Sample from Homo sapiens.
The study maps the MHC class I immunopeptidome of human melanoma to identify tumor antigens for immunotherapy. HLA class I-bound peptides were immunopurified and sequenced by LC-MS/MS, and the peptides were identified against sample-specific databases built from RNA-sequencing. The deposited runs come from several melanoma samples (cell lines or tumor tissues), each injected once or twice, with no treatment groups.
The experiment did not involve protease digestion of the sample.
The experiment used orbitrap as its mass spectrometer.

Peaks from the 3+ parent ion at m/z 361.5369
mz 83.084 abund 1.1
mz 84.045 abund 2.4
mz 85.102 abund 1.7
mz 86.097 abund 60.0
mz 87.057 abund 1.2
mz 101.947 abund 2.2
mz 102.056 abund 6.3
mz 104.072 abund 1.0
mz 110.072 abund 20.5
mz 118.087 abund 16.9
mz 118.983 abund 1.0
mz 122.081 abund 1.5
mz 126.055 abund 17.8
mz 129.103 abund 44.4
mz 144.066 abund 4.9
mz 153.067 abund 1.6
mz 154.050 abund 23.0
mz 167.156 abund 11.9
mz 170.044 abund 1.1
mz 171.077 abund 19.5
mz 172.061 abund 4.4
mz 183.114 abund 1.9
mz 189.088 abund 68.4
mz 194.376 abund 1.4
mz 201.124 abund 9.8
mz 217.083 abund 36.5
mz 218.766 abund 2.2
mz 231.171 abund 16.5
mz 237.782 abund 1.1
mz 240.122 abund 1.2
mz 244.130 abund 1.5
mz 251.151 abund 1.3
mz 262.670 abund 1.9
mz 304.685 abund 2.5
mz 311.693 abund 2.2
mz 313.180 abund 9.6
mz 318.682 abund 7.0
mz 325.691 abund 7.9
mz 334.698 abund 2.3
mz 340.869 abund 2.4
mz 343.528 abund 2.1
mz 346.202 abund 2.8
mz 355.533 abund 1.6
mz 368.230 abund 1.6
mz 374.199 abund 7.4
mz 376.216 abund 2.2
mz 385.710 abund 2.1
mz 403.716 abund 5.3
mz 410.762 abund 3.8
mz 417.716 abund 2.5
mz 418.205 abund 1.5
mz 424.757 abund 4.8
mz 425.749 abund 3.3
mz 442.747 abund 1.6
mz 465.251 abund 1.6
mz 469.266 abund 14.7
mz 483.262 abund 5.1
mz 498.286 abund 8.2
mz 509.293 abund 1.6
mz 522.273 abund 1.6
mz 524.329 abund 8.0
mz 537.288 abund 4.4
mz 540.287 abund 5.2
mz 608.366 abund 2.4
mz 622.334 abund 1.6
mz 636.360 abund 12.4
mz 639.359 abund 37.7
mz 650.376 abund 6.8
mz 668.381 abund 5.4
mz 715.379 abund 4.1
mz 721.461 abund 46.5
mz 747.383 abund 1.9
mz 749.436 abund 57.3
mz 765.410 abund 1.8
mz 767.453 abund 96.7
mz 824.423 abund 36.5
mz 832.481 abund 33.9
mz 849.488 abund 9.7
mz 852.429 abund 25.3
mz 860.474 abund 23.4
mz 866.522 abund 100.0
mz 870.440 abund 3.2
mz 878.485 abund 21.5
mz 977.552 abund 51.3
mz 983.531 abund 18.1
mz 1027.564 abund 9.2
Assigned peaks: 84.045 is Imm-E-H2O, 86.097 is Imm-L/I, 102.056 is Imm-E, 110.072 is Imm-H, 118.087 is y1, 189.088 is a2, 217.083 is b2, 231.171 is y2, 244.130 is int. KD, 251.151 is int. HL, 262.670 is y4++, 355.533 is prec-H2O+++, 368.230 is y3, 417.716 is b7-H2O++, 418.205 is b7-NH3++, 424.757 is y7-H2O++, 483.262 is b8++, 498.286 is y8++, 524.329 is y4, 537.288 is int. KDRH, 622.334 is y5-NH3, 639.359 is y5, 715.379 is b6, 749.436 is y6-H2O, 767.453 is y6, 849.488 is y7-NH3, 852.429 is b7, 866.522 is y7, 977.552 is y8-H2O
Best candidate: SEVKDRHLV (confident)
Mods: none
Molecular formula: C46H79N15O15
Calculated mass: 1081.5880 Da
Error: +0.8 ppm
Intensity explained: 58%
Backbone bonds with an ion: 8 of 8
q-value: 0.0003
From protein: Glycerol-3-phosphate acyltransferase 4 (GPAT4, Q86UL3)
Organism: Homo sapiens
Observed mass: 1081.589 Da
Order taken from the database: none